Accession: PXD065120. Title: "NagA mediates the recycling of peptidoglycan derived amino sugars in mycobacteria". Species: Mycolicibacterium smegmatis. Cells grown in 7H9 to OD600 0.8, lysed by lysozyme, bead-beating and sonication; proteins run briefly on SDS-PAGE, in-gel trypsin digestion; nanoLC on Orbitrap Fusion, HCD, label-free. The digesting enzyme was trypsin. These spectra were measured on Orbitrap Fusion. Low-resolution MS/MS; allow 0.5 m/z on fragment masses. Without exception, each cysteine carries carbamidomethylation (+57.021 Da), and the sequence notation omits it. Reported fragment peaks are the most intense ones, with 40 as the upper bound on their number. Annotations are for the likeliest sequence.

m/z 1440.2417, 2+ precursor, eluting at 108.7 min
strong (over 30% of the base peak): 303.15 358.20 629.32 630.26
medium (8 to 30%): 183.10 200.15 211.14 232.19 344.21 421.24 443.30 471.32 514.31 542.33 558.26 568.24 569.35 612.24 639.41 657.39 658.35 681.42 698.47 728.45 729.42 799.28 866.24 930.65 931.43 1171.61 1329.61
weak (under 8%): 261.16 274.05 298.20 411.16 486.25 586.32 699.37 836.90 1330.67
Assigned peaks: y2 (303.15); y6 (629.32); y7 (728.45); y8 (799.28); y9 (930.65); y12 (1171.61); y14 (1329.61); b6 (698.47); y5-H2O (514.31); y6-NH3 (612.24); b2-NH3 (211.14); b4-NH3 (421.24); b5-NH3 (568.24); b6-NH3 (681.42); a2 (200.15); y6+i (630.26)
Interpretation: QVPIFIADYVLAGYGTGAIMAVPGGDQR 90%
Monoisotopic mass: 2878.4688 Da
Mass error: +0.0 ppm
Share of listed intensity explained: 55%
Bonds covered: 8 of 27
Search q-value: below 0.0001
From protein: Leucine--tRNA ligase (leuS, A0R7H5)
Species: Mycolicibacterium smegmatis
Neutral mass: 2878.469 Da
Order not shown by the fragments: Q1-I6, A7-Y14, G15-T16, G17-I19, P23-D26, Q27-R28